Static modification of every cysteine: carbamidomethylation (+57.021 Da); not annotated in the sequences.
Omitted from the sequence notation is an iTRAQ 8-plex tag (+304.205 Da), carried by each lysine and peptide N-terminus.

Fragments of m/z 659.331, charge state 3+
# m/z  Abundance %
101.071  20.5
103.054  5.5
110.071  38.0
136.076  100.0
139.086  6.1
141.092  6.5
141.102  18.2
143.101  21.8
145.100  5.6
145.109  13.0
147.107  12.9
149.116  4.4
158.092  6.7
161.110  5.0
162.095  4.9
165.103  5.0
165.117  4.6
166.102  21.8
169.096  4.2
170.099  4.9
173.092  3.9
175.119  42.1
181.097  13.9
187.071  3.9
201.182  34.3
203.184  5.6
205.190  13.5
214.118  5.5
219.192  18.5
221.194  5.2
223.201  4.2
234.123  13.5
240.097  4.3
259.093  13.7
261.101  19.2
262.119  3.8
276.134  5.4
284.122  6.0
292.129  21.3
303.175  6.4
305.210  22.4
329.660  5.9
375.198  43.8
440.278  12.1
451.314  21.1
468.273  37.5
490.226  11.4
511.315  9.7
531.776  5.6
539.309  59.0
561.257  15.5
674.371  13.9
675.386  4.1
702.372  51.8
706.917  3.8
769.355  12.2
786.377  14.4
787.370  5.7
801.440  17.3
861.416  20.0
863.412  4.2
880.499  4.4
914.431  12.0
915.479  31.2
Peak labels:
* 175.119 = y1
* 375.198 = y3
* 490.226 = y4
* 561.257 = y5
* 329.660 = y6^2+
* 786.377 = y7
* 914.431 = y8
* 468.273 = b1
* 539.309 = b2
* 702.372 = b3
* 801.440 = b4
* 915.479 = b5
* 158.092 = y1-17
* 769.355 = y7-17
* 440.278 = a1
* 511.315 = a2
* 674.371 = a3
* 141.102 = internal PA-28
* 169.096 = internal PA
* 187.071 = internal AD
* 214.118 = internal VN
* 234.123 = internal NF-28
* 262.119 = internal NF
* 276.134 = internal FQ
* 284.122 = internal PAD
* 101.071 = immonium Q
* 136.076 = immonium Y
* 305.210 = intact tag
Peptide: YAYVNFQQPADAER (very strong)
Calculated monoisotopic mass: 1974.9742 Da
Matched intensity: 60%
Cleavages seen: 12 of 13
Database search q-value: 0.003
Neutral mass: 1974.971 Da
Stretches of unproven order: A12-E13

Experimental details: Proteolysis was carried out with trypsin. These spectra were measured on Q Exactive.